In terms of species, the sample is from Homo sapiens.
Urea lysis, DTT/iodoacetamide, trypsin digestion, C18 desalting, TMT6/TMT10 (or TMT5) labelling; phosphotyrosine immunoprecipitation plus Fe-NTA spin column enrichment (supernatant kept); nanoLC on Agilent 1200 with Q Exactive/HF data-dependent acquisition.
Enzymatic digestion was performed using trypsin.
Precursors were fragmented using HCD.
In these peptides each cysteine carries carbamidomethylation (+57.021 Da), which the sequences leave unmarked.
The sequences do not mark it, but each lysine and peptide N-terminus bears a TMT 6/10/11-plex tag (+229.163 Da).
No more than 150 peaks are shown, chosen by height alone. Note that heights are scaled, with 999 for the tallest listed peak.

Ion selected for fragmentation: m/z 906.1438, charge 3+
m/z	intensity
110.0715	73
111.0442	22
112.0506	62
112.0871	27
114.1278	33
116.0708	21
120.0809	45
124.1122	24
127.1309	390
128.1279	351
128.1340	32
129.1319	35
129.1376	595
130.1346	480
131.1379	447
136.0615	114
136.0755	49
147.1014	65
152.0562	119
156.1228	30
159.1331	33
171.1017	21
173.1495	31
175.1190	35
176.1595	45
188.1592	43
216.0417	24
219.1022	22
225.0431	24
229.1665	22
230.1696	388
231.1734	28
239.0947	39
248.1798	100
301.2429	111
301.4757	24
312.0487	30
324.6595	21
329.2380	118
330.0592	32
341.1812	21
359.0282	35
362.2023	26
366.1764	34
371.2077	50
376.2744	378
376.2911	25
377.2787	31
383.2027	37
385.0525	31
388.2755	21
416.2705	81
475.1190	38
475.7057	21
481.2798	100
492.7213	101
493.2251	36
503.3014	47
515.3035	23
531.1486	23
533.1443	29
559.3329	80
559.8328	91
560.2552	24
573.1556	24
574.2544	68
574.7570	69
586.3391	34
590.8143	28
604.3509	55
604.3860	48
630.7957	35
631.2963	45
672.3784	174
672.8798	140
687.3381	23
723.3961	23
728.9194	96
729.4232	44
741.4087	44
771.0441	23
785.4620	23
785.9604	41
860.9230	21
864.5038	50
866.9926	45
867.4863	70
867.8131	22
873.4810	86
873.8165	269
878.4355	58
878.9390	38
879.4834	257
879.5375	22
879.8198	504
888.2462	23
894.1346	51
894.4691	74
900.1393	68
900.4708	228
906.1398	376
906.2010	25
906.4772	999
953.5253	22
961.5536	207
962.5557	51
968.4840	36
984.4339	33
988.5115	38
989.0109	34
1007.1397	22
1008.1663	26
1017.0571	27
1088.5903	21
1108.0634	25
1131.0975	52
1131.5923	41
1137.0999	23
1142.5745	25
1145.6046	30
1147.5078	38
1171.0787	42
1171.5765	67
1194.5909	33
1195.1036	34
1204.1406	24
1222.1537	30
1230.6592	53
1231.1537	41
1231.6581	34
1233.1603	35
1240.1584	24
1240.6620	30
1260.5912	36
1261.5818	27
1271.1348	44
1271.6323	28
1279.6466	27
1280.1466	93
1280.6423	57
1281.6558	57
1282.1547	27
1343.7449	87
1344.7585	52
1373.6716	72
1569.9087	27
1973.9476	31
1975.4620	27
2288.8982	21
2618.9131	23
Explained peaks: y1 = 376.27, y3 = 604.39, y5 = 864.50, y6 = 961.55, y6^2 = 481.28, y7^2 = 559.33, y9 = 1343.74, y9^2 = 672.38, y10^2 = 728.92, y11 = 1569.91, y11^2 = 785.46, y12^2 = 866.99, y13^2 = 988.51, y17^2 = 1194.59, b1 = 329.24, b2 = 416.27, b3 = 503.30, b4 = 604.35, b5 = 741.41, b5^2 = 371.21, b6 = 984.43, b6^2 = 492.72, b7 = 1147.51, b7^2 = 574.25, b8 = 1260.59, b8^2 = 630.80, b9 = 1373.67, b9^2 = 687.34, b12^2 = 878.44, b17^2 = 1171.08, y16-17^2 = 1142.57, b4-18 = 586.34, b5-18 = 723.40, b5-18^2 = 362.20, a1 = 301.24, a2 = 388.28, prec-98^3 = 873.48, prec-18^3 = 900.14, prec-17^3 = 900.47, prec^3 = 906.14, internal PER = 383.20, imm. H = 110.07, imm. R-17 = 112.09, imm. Y = 136.08, imm. Y(ph) = 216.04, whole tag = 230.17, reporter = 127.13, reporter = 128.13, reporter = 128.13, reporter = 129.13, reporter = 129.14, reporter = 130.13, reporter = 131.14, whole tag M+1 = 231.17, y1 M+1 = 377.28, b6^2 M+1 = 493.23, y7^2 M+1 = 559.83, b7^2 M+1 = 574.76, b8^2 M+1 = 631.30, y9^2 M+1 = 672.88, y10^2 M+1 = 729.42, y11^2 M+1 = 785.96, y12^2 M+1 = 867.49, b12^2 M+1 = 878.94, prec^3 M+1 = 906.48, y6 M+1 = 962.56, y13^2 M+1 = 989.01, b17^2 M+1 = 1171.58, y9 M+1 = 1344.76
ID: VSSTHY[Phospho]YLLPERPPYLDK (0.99)
Mods: phosphorylation on Y6; Elemental formula: C118[13C]8H193N26[15N]2O36P; Calculated mass: 2715.4079 Da; Intensity explained: 68%; Protein match: ERBB receptor feedback inhibitor 1 (ERRFI1, Q9UJM3); Protein's organism: Homo sapiens; Neutral mass: 2715.410 Da